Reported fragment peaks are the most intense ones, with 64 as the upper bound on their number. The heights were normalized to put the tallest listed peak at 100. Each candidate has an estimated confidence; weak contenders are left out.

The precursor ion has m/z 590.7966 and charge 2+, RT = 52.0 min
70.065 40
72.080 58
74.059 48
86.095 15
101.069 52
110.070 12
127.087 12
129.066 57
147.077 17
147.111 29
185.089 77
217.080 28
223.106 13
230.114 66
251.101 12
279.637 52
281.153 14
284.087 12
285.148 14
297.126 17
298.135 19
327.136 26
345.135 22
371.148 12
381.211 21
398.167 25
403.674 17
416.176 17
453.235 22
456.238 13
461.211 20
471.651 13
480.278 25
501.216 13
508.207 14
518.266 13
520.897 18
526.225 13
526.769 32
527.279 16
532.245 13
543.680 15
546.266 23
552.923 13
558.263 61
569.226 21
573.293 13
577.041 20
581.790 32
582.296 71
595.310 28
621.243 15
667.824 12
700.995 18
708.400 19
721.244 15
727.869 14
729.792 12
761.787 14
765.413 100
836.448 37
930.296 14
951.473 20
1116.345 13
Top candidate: GATDAGLDVSFK
ID confidence: 99%
Other candidates: n/a
Formula: C51H81N13O19; Theoretical neutral mass: 1179.5772 Da; Error: +1.3 ppm; Explained intensity: 46%; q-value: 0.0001; Source protein: Nucleotide pyrophosphatase (HFX_1590, I3R4Y6); Position in protein: 365-376; Species: Haloferax mediterranei
Interpreted peaks: 147.111: y1 +K, 381.211: y3 +SF, 480.278: y4 +V, 595.310: y5 +D, 708.400: y6 +L, 765.413: y7 +G, 836.448: y8 +A, 951.473: y9 +D, 526.769: y10 2+ +T, 129.066: b2 +GA, 230.114: b3 +T, 345.135: b4 +D, 416.176: b5 +A, 327.136: b4-H2O, 398.167: b5-H2O, 101.069: a2, 581.790: p-H2O 2+, 217.080: internal-TD, 72.080: immonium V, 74.059: immonium T, 86.095: immonium L/I

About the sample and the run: The sample was obtained from Haloferax mediterranei ATCC 33500. Sample details: strain: R-4 (ATCC 33500); material: membrane fraction (detergent micelles); genotype: wild type; treatment: anaerobic with 50 mM nitrate (denitrifying); time: 6 days anaerobic incubation; medium: 20% salt water with 0.5% yeast extract; extract: Triton X-100 solubilised membrane proteins; method: reversed-phase peptide LC, positive ESI QTOF, Auto MS/MS. The digest was prepared with trypsin. Fragmentation type: CID.